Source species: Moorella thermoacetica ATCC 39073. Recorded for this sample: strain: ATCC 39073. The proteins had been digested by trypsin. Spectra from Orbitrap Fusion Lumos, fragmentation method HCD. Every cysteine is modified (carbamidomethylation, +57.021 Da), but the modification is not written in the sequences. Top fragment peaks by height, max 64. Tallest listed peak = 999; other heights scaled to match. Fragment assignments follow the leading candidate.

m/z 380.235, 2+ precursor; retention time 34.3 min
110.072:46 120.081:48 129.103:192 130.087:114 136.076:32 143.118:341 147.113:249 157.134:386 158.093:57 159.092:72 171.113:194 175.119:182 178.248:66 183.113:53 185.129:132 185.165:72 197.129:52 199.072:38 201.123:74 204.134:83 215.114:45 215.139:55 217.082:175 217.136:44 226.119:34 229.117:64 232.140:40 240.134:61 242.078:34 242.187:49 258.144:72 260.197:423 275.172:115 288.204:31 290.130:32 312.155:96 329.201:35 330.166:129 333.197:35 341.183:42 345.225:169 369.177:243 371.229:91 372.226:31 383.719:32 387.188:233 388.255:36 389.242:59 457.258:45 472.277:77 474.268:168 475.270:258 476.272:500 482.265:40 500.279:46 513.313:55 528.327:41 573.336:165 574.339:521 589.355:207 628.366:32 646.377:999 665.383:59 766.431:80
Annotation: y1 147.113, y2 260.197, y3 389.242, y4 476.272, y5 589.355, y6 646.377, b2 171.113, b4 371.229, y1-H2O 129.103, y1-NH3 130.087, y2-H2O 242.187, y6-H2O 628.366, b5-H2O 482.265, a2 143.118, GIS-H2O internal 240.134, GIS internal 258.144, ISE-H2O internal 312.155, ISE internal 330.166, GISE internal 387.188
Leading candidate: LGISEIK - high
Modified residues: none; Chemical formula: C34H62N8O11; Bonds covered: 6 of 6; Organism: Neomoorella thermoacetica; Neutral mass: 758.455 Da; Stretches of unproven order: none